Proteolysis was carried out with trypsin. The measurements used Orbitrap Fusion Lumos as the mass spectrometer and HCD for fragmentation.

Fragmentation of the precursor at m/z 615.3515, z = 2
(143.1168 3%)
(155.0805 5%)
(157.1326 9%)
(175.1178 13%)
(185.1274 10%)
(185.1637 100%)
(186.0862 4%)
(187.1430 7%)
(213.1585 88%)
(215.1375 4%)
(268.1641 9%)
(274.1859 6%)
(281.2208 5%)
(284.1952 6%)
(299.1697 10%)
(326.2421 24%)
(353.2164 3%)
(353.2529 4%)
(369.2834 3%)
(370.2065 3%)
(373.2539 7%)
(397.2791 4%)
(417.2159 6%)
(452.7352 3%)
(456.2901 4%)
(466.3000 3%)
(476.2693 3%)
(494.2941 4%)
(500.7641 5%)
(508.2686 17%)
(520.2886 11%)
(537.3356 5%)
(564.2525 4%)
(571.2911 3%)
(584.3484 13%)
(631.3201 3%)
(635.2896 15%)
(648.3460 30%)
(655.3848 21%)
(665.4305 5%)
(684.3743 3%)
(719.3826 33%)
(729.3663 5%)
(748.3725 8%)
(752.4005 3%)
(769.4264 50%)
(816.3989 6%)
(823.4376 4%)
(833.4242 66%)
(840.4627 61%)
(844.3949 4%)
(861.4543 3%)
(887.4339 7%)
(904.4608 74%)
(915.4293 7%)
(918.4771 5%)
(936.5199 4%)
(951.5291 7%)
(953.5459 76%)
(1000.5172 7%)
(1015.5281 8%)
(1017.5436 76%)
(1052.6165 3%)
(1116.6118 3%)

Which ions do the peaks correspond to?
ion	m/z
y1+ +R	175.1178
y2+ +V	274.1859
y3+ +V	373.2539
y4+ +M[+15.9949]	520.2886
y5+ +Q	648.3460
y6+ +A	719.3826
y7+ +N	833.4242
y7++	417.2159
y8+ +A	904.4608
y8++	452.7352
y9+ +L	1017.5436
y10+ +V	1116.6118
b2+ +LV	213.1585
b3+ +L	326.2421
b4+ +A	397.2791
y4-CH4SO+	456.2901
y5-CH4SO+	584.3484
y5-NH3+	631.3201
y6-CH4SO+	655.3848
y7-CH4SO+	769.4264
y7-NH3+	816.3989
y8-CH4SO+	840.4627
y8-NH3+	887.4339
y9-CH4SO+	953.5459
y9-NH3+	1000.5172
y9-NH3++	500.7641
y10-CH4SO+	1052.6165
b5-NH3+	494.2941
a2+	185.1637
a4+	369.2834
internal LA-CO	157.1326
internal LA	185.1274
internal AN	186.0862
internal VLA	284.1952
internal LAN	299.1697
internal LANA	370.2065

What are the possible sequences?
LVLANAQM[+15.9949]VVR 99%